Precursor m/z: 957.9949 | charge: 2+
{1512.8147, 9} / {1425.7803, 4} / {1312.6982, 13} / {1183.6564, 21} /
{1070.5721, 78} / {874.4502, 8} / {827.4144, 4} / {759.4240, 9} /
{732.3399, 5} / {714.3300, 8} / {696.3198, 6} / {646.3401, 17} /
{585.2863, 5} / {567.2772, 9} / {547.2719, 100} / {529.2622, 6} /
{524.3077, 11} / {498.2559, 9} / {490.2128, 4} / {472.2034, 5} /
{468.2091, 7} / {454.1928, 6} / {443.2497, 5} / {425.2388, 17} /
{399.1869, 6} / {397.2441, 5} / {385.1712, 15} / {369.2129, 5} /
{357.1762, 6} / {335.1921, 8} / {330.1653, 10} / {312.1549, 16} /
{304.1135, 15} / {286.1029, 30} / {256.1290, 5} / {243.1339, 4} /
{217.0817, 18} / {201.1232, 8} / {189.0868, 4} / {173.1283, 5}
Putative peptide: SESVSLELPVDIVPDSTK [99%]
Mods: none; Precursor mass error: -4.2 ppm; From protein: Alpha-2-macroglobulin-like protein 1 (A2ML1, A8K2U0); Organism: Homo sapiens
Ion assignments: 173.1283 [internal SL-CO], 189.0868 [a2+], 201.1232 [internal SL], 217.0817 [b2+], 243.1339 [internal LE], 286.1029 [b3-H2O+], 304.1135 [b3+], 312.1549 [internal PVD], 330.1653 [internal SLE], 335.1921 [y3+], 385.1712 [b4-H2O+], 399.1869 [internal VPDS], 425.2388 [internal LPVD], 443.2497 [internal SLEL], 472.2034 [b5-H2O+], 490.2128 [b5+], 524.3077 [internal PVDIV], 529.2622 [y5-H2O+], 547.2719 [y5+], 585.2863 [b6-H2O+], 646.3401 [y6+], 714.3300 [b7-H2O+], 732.3399 [b7+], 759.4240 [y7+], 827.4144 [b8-H2O+], 874.4502 [y8+], 1070.5721 [y10+], 1183.6564 [y11+], 1312.6982 [y12+], 1425.7803 [y13+], 1512.8147 [y14+]

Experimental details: The sample derives from Homo sapiens. Conditions of this sample: material: saliva; clinical group: healthy; fraction: 6. Fragmentation: HCD.